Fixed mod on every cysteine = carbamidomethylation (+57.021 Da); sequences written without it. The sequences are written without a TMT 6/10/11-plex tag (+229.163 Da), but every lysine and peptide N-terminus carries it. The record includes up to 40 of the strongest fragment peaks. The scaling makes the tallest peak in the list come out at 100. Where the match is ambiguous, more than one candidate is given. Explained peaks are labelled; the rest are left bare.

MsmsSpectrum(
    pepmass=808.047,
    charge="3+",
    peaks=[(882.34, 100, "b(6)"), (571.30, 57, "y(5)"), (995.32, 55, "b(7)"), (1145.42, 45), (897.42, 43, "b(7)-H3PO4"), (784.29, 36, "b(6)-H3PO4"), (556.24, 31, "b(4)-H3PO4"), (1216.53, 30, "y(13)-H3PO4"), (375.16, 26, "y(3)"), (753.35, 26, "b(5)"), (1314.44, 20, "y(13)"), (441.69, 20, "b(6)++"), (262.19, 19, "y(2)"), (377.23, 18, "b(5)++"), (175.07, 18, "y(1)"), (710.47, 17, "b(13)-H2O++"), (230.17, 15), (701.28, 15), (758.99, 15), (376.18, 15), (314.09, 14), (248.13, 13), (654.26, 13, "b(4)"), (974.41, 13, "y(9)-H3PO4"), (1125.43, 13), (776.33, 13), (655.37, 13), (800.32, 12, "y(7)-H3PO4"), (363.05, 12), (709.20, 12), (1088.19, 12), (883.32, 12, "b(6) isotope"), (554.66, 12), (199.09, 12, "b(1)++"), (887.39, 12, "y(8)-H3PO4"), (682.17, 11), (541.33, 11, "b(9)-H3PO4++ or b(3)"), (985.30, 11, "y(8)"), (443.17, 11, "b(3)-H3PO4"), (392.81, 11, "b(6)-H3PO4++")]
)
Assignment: S[Phospho]GSIVELIAGGGSSCS[Phospho]PVLSR, 0.45; or SGS[Phospho]IVELIAGGGSSCS[Phospho]PVLSR, 0.45
Positional isomers that this scan does not fully resolve.
Protein match: Huntingtin (HTT, P42858); Neutral mass: 2421.119 Da

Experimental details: The origin of the sample is Homo sapiens. Conditions of this sample: material: liver biopsy; clinical group: chronic hepatitis C virus infection; treatment: before and after direct-acting antiviral therapy mixed in TMT plex. The mass spectrometer used for acquisition was Orbitrap Fusion. Fragments were measured at unit resolution, so match them within 0.5 m/z.